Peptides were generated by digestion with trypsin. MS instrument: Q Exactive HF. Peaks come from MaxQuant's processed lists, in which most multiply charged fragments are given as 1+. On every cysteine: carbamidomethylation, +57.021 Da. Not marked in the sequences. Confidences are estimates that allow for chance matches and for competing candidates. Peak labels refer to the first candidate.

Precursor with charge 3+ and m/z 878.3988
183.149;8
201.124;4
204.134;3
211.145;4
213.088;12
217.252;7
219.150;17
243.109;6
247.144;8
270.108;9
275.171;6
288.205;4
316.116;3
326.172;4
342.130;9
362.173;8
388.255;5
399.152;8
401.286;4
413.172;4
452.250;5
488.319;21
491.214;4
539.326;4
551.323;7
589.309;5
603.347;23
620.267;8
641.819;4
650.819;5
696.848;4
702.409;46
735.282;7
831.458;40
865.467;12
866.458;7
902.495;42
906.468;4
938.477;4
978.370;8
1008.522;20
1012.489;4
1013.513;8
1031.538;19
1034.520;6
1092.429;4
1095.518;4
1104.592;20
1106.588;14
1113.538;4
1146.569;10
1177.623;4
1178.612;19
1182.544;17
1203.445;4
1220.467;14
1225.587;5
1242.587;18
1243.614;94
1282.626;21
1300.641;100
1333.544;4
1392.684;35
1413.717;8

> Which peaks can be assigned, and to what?
y2 = 288.205 | y3 = 401.286 | y4 = 488.319 | y5 = 603.347 | y6 = 702.409 | y7 = 831.458 | y8 = 902.495 | y9 = 1031.538 | y10 = 1146.569 | y11 = 1243.614 | y12 = 1300.641 | y12++ = 650.819 | y13 = 1413.717 | b2 = 247.144 | b3 = 362.173 | b4 = 491.214 | b6 = 735.282 | b9 = 978.370 | b11 = 1220.467 | b12 = 1333.544 | y9-H2O = 1013.513 | y12-H2O = 1282.626 | y12-H2O++ = 641.819 | b11-NH3 = 1203.445 | a2 = 219.150 | int(SL) = 201.124 | int(PD) = 213.088 | int(NQ) = 243.109 | int(GPD) = 270.108 | int(DEA) = 316.116 | int(PDE) = 342.130 | int(GPDE) = 399.152

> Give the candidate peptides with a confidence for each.
FVDEEDGGENQLGPDEAEVDSLIR 0.99

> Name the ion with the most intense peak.
m/z 1300.641 is labelled y12, which refers to the last 12 residues (GPDEAEVDSLIR), charge 1+.

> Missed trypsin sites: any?
Zero missed sites.

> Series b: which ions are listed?
b2, b3, b4, b6, b9, b11 and b12.

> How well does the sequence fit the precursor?
Calculated m/z 878.3998 implies an error of -1.2 ppm.